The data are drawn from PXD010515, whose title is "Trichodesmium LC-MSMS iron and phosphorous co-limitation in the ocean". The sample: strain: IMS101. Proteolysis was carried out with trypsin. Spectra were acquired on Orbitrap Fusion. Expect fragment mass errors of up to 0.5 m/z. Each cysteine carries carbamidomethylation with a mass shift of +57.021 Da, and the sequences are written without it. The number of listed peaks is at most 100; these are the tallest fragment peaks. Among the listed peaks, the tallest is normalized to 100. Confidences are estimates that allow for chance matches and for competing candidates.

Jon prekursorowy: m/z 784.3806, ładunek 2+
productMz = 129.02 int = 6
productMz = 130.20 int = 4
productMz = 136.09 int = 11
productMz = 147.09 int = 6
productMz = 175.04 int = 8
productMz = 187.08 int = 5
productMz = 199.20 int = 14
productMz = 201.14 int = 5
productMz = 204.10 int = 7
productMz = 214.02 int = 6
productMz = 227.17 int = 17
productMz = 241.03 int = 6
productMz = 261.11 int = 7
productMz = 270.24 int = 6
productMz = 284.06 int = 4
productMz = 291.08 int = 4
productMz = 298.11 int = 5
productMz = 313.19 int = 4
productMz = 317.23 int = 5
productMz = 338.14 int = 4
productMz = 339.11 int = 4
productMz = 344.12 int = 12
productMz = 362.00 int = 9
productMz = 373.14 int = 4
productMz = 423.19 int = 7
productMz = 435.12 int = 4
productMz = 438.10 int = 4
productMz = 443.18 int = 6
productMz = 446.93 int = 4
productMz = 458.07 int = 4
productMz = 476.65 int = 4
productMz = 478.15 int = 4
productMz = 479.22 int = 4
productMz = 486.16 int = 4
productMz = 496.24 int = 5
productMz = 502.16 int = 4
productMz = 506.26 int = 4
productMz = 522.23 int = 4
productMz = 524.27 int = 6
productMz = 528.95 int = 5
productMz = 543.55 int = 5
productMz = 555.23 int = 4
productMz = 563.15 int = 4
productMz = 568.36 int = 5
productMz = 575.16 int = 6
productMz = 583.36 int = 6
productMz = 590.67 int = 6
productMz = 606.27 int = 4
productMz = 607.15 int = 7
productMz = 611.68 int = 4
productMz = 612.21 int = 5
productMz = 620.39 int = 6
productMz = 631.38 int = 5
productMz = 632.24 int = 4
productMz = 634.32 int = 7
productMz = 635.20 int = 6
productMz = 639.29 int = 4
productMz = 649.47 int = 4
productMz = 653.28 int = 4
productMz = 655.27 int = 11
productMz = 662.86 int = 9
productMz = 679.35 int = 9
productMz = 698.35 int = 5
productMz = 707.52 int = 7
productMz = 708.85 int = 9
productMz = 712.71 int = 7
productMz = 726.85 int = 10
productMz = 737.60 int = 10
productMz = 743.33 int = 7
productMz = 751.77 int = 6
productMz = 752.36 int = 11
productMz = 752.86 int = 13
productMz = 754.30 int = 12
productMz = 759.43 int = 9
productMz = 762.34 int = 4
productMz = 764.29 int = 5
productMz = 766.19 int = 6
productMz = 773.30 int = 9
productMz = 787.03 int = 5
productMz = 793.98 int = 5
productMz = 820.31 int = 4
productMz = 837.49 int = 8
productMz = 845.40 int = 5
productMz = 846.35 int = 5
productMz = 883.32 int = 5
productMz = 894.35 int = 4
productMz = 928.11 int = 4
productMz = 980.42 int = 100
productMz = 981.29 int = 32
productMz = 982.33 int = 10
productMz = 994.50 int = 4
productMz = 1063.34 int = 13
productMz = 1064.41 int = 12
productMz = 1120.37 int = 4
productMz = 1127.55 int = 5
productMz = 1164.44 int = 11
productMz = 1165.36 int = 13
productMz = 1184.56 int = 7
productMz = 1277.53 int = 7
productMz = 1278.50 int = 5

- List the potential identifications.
  LILTM(ox)PETMSMER
ID confidence: high, 99%
Alternatives: none close

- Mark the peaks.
  m/z 175.04: y1
m/z 199.20: a2
m/z 227.17: b2
m/z 423.19: b4-H2O
m/z 435.12: y3
m/z 522.23: y4
m/z 653.28: y5
m/z 754.30: y6
m/z 883.32: y7
m/z 980.42: y8
m/z 981.29: y8 isotope
m/z 1127.55: y9

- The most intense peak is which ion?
  You are looking at y8 at m/z 980.42, which corresponds to the last 8 residues (PETMSMER), charge 1+.

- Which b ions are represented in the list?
  b2.